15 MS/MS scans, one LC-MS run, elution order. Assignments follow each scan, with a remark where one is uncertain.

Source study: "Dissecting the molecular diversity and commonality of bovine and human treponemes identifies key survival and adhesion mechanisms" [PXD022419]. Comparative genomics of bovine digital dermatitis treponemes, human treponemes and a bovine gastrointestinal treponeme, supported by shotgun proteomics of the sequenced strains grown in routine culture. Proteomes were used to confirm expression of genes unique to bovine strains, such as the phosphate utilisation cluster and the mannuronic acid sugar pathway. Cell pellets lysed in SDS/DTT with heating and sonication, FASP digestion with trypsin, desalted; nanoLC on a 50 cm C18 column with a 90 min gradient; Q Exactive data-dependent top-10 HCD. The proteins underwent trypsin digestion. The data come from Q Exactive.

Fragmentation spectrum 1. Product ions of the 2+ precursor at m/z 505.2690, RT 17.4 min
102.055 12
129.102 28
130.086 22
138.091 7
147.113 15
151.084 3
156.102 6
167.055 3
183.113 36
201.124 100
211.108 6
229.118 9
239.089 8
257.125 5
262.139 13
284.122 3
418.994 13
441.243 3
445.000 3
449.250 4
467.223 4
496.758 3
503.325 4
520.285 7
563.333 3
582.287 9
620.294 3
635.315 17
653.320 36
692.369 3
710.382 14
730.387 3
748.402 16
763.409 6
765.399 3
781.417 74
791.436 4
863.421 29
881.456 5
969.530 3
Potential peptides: no reliable match

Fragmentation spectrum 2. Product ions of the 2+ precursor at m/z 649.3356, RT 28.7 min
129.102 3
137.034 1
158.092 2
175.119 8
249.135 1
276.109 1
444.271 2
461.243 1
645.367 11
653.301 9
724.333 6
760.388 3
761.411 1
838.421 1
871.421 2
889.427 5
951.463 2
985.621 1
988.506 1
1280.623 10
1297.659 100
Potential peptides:
#1 H[+15.9949]RVEDALNATR (75%)
Ions assigned:
* 175.119 = y1
* 461.243 = y4
* 645.367 = y6
* 760.388 = y7
* 889.427 = y8
* 988.506 = y9
* 653.301 = b5
* 724.333 = b6
* 951.463 = b8
* 158.092 = y1-NH3
* 871.421 = y8-H2O
* 1297.659 = p

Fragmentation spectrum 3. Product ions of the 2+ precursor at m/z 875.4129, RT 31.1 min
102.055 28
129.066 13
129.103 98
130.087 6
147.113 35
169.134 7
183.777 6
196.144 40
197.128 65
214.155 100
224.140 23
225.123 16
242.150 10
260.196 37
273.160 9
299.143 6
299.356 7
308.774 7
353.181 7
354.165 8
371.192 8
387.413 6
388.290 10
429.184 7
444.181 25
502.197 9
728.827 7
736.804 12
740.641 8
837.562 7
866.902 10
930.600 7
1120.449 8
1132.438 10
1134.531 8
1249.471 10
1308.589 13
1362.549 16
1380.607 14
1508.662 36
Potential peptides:
#1 QIEASSSEYDTEKLK plus a sodium ion in place of a proton (+21.982 Da), site not determined (90%)
From protein: Chaperonin GroEL (groL, A0A0B7GQ81)
Ions assigned:
* 147.113 = y1
* 260.196 = y2
* 388.290 = y3
* 1134.531 = y9
* 1308.589 = y11
* 1508.662 = y13
* 242.150 = b2
* 371.192 = b3
* 1132.438 = b10
* 129.103 = y1-H2O
* 130.087 = y1-NH3
* 224.140 = b2-H2O
* 225.123 = b2-NH3
* 353.181 = b3-H2O
* 354.165 = b3-NH3
* 736.804 = b13-H2O(2+)
* 214.155 = a2
* 866.902 = p-NH3(2+)
* 102.055 = immonium E

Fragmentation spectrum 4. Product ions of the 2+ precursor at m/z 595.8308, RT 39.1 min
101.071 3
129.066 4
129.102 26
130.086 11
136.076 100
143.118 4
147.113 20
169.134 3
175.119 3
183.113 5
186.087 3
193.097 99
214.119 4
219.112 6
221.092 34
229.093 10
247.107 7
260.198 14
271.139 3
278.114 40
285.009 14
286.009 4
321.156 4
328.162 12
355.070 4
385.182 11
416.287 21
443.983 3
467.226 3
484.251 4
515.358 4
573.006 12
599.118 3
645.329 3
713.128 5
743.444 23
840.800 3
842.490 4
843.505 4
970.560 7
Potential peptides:
#1 GYGAVNNVGVIK (99%)
Modified residues: none; Chemical formula: C53H87N15O16; Error: +1.3 ppm; Matched intensity: 81%; From protein: Flagellar filament outer layer protein (flaA, A0A0B7GZY3); Termini: one end was not made by the enzyme; Order not fixed by the main ion series: G1-Y2, A4-V5, G9-V10
Ions assigned:
* 147.113 = y1
* 260.198 = y2
* 416.287 = y4
* 515.358 = y5
* 743.444 = y7
* 970.560 = y10
* 221.092 = b2
* 278.114 = b3
* 129.102 = y1-H2O
* 130.086 = y1-NH3
* 193.097 = a2
* 101.071 = internal-GA-CO
* 129.066 = internal-GA
* 214.119 = internal-VN
* 229.093 = internal-NN
* 271.139 = internal-NVG
* 328.162 = internal-VNN
* 385.182 = internal-NNVG
* 136.076 = immonium Y

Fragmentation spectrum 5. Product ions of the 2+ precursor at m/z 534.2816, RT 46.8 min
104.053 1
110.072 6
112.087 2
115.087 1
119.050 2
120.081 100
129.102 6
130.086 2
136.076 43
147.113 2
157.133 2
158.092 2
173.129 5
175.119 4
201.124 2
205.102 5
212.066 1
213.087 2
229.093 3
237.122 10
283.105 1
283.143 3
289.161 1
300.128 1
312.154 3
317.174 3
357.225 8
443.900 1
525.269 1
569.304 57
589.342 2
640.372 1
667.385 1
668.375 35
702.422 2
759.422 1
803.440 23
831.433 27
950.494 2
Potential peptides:
#1 TVRPDVYFA (95%)
Modified residues: none; Chemical formula: C50H74N12O14; Error: +3.7 ppm; Matched intensity: 85%; From protein: Electron transfer flavoprotein subunit alpha (etfA, A0A0B7GWC8); Termini: one end was not made by the enzyme; Order not fixed by the main ion series: T1-V2, P4-D5, F8-A9
Ions assigned:
* 237.122 = y2
* 201.124 = b2
* 357.225 = b3
* 569.304 = b5
* 668.375 = b6
* 831.433 = b7
* 173.129 = a2
* 803.440 = a7
* 525.269 = p-H2O(2+)
* 213.087 = internal-PD
* 312.154 = internal-PDV
* 112.087 = immonium R-NH3
* 120.081 = immonium F
* 136.076 = immonium Y

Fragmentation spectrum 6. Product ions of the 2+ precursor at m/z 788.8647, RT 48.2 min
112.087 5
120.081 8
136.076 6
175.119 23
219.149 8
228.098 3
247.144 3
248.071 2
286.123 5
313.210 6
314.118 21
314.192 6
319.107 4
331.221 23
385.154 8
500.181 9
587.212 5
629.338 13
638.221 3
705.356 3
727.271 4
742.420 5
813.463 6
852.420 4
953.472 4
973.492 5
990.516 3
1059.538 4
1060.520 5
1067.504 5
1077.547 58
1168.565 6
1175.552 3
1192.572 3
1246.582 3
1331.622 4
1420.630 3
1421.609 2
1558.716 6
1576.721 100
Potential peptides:
#1 C[+39.9949]AVADSC[+57.0215]AISLDRR (40%)
Ions assigned:
* 175.119 = y1
* 331.221 = y2
* 990.516 = y8
* 1077.547 = y9
* 1192.572 = y10
* 314.118 = b3
* 385.154 = b4
* 500.181 = b5
* 587.212 = b6
* 313.210 = y2-H2O
* 314.192 = y2-NH3
* 629.338 = y5-NH3
* 742.420 = y6-NH3
* 813.463 = y7-NH3
* 973.492 = y8-NH3
* 1059.538 = y9-H2O
* 1060.520 = y9-NH3
* 1175.552 = y10-NH3
* 1246.582 = y11-NH3
* 286.123 = a3
* 1576.721 = p
* 248.071 = internal-SC[+57.0215]
* 319.107 = internal-SC[+57.0215]A
* 112.087 = immonium R-NH3

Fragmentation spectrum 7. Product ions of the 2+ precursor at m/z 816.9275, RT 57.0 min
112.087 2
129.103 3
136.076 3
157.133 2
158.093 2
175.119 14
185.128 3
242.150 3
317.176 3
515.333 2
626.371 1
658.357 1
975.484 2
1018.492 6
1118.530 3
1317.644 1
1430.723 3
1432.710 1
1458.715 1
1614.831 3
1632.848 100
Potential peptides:
#1 IAGAWVPGQSENLLR plus a sodium ion in place of a proton (+21.982 Da), site not determined (40%)
Ions assigned:
* 175.119 = y1
* 515.333 = y4
* 185.128 = b2
* 242.150 = b3
* 1118.530 = b11
* 1458.715 = b14
* 158.093 = y1-NH3
* 1018.492 = y9-NH3
* 1430.723 = y13-H2O
* 157.133 = a2
* 1632.848 = p
* 112.087 = immonium R-NH3

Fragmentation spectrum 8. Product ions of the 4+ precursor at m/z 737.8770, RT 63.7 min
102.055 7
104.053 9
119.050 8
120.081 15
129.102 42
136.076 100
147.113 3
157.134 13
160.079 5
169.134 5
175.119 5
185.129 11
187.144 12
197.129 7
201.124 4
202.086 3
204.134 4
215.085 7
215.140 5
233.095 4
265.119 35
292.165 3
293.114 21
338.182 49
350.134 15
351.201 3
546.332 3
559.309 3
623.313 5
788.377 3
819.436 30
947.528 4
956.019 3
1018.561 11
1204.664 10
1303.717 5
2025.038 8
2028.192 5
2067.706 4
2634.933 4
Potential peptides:
#1 YEGVMTLEDLSDYKVSVAKPVIGDYR as its M+1 isotope (90%)
Modified residues: none; Chemical formula: C132H207N31O43S; Matched intensity: 73%; From protein: Glutathione hydrolase proenzyme (ggt, A0A0B7GPJ9); Order not fixed by the main ion series: Y1-E2, V4-E8, D9-K14, S16-V17, P20-V21, I22-D24
Ions assigned:
* 175.119 = y1
* 338.182 = y2
* 623.313 = y5
* 819.436 = y7
* 947.528 = y8
* 1018.561 = y9
* 1204.664 = y11
* 1303.717 = y12
* 2025.038 = y18
* 293.114 = b2
* 350.134 = b3
* 265.119 = a2
* 169.134 = internal-PV-CO
* 187.144 = internal-TL-CO
* 197.129 = internal-PV
* 201.124 = internal-LS
* 215.085 = internal-MT-H2O
* 215.140 = internal-TL
* 233.095 = internal-MT
* 292.165 = internal-YK
* 102.055 = immonium E
* 104.053 = immonium M
* 136.076 = immonium Y

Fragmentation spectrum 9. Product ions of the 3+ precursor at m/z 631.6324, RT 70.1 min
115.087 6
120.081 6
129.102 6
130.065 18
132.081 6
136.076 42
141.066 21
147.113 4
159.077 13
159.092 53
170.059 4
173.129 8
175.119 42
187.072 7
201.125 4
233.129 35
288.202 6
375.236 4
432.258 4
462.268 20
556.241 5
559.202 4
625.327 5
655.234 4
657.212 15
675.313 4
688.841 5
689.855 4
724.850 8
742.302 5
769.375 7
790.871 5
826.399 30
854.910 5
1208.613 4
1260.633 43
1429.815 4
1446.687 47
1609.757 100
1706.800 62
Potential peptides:
#1 ADPYADLLWGGSYSSIR with a sodium ion in place of a proton (+21.982 Da); the site is not settled (90%)
From protein: ABC transporter, solute-binding protein (FUT82_08720, A0A0B7GSH4)
Ions assigned:
* 175.119 = y1
* 288.202 = y2
* 375.236 = y3
* 462.268 = y4
* 625.327 = y5
* 769.375 = y7
* 826.399 = y8
* 1446.687 = y13
* 1609.757 = y14
* 1706.800 = y15
* 187.072 = b2
* 655.234 = b6
* 159.077 = a2
* 173.129 = internal-SI-CO
* 201.125 = internal-SI
* 136.076 = immonium Y
* 159.092 = immonium W

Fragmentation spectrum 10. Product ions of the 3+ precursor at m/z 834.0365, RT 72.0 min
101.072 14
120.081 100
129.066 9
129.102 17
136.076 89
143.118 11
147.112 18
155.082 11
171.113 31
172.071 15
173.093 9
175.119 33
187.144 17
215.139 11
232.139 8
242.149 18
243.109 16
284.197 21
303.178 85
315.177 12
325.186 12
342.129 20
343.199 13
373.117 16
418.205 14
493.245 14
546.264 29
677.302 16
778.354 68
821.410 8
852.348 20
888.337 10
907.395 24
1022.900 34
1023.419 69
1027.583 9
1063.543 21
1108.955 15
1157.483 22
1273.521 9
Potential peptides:
#1 LGLATPEDVYFDSYETMQDAGR + a sodium ion in place of a proton (+21.982 Da) (site open) (90%)
From protein: 5'-nucleotidase, C-terminal domain protein (Modular protein) (FUT82_02800, A0A0B7GW18)
Ions assigned:
* 175.119 = y1
* 232.139 = y2
* 303.178 = y3
* 418.205 = y4
* 546.264 = y5
* 677.302 = y6
* 778.354 = y7
* 907.395 = y8
* 1157.483 = y10
* 852.348 = y14(2+)
* 1108.955 = y19(2+)
* 171.113 = b2
* 284.197 = b3
* 143.118 = a2
* 129.066 = internal-AG
* 155.082 = internal-AT-H2O
* 173.093 = internal-AT
* 242.149 = internal-GLA
* 342.129 = internal-PED
* 343.199 = internal-GLAT
* 101.072 = immonium Q
* 120.081 = immonium F
* 136.076 = immonium Y

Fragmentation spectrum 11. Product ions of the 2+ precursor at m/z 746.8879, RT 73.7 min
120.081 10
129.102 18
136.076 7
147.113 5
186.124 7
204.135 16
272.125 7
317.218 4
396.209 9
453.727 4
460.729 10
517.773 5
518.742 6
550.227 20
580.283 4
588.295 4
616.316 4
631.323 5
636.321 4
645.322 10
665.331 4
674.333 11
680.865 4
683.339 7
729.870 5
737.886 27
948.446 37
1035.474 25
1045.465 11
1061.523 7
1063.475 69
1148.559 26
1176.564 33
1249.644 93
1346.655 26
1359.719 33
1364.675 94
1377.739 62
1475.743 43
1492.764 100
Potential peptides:
#1 DGVLQNVGLELLGK + a calcium ion in place of two protons (+37.947 Da) (site open) (40%)
Ions assigned:
* 147.113 = y1
* 204.135 = y2
* 317.218 = y3
* 1377.739 = y13
* 272.125 = b3
* 1063.475 = b10
* 1176.564 = b11
* 1346.655 = b13
* 129.102 = y1-H2O
* 186.124 = y2-H2O
* 1359.719 = y13-H2O
* 680.865 = y13-NH3(2+)
* 1045.465 = b10-H2O
* 1035.474 = a10
* 1148.559 = a11
* 737.886 = p-H2O(2+)
* 1492.764 = p

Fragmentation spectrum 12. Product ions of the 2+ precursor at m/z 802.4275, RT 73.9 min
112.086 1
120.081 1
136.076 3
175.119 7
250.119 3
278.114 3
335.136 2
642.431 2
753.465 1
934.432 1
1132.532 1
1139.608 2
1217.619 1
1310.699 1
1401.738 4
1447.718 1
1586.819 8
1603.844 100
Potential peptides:
#1 NYGLYISELGLLAR + a sodium ion in place of a proton (+21.982 Da) (site open) (40%)
Ions assigned:
* 175.119 = y1
* 642.431 = y6
* 278.114 = b2
* 335.136 = b3
* 1132.532 = b10
* 1139.608 = y10-NH3
* 250.119 = a2
* 1603.844 = p
* 112.086 = immonium R-NH3
* 136.076 = immonium Y

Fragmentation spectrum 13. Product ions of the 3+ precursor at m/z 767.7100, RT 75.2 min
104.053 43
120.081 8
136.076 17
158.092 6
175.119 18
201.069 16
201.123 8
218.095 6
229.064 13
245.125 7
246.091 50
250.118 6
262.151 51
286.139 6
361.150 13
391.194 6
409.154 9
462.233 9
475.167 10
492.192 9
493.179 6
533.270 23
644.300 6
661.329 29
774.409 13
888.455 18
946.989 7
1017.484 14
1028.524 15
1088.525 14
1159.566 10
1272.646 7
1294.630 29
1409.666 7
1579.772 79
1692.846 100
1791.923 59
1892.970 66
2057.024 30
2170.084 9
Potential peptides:
#1 MNYTVIGLDIAAENLQAAESR, carrying a sodium ion in place of a proton (+21.982 Da) at an undetermined site (90%)
From protein: Flagellin (flaB, A0A0B7GSK7)
Ions assigned:
* 175.119 = y1
* 262.151 = y2
* 391.194 = y3
* 462.233 = y4
* 533.270 = y5
* 661.329 = y6
* 774.409 = y7
* 888.455 = y8
* 1017.484 = y9
* 1088.525 = y10
* 1159.566 = y11
* 1272.646 = y12
* 1409.666 = y13
* 1579.772 = y15
* 1692.846 = y16
* 1791.923 = y17
* 1892.970 = y18
* 946.989 = y18(2+)
* 1028.524 = y19(2+)
* 2170.084 = y20
* 246.091 = b2
* 409.154 = b3
* 158.092 = y1-NH3
* 245.125 = y2-NH3
* 644.300 = y6-NH3
* 229.064 = b2-NH3
* 492.192 = b4-H2O
* 493.179 = b4-NH3
* 218.095 = a2
* 201.123 = internal-TV
* 104.053 = immonium M
* 136.076 = immonium Y

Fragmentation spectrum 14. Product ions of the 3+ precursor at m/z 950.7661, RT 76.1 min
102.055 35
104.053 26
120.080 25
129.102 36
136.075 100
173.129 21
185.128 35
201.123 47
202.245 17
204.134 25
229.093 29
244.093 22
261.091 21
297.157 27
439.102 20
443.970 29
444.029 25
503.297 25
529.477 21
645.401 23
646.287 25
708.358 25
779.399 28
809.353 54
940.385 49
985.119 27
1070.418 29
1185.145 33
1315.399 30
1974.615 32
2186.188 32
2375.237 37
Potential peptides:
#1 VAYDM[+15.9949]GGVMEQVSLENMAEAINNYGK as its M+1 isotope (55%)
Ions assigned:
* 204.134 = y2
* 708.358 = y6
* 779.399 = y7
* 809.353 = b8
* 940.385 = b9
* 129.102 = y1-H2O
* 102.055 = immonium E
* 104.053 = immonium M
* 136.075 = immonium Y

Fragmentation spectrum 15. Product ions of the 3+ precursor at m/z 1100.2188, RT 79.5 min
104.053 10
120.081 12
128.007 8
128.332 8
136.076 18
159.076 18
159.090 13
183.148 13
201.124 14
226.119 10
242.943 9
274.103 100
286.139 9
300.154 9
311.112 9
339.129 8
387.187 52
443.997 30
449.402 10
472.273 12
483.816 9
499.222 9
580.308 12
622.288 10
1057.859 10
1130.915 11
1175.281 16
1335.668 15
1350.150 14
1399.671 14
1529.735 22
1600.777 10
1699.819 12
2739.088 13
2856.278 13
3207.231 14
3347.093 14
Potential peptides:
#1 TGDLIVYTSADSVFQVAGHEEVLGLDELYR as its M+2 isotope (35%)
#2 TGDLIVYTSADSVFQ[+0.9840]VAGHEEVLGLDELYR as its M+1 isotope (25%)
Ions assigned, taking the likeliest candidate:
* 580.308 = y4
* 1335.668 = y11
* 159.076 = b2
* 274.103 = b3
* 387.187 = b4
* 1350.150 = b26-H2O(2+)
* 286.139 = internal-GDL
* 120.081 = immonium F
* 136.076 = immonium Y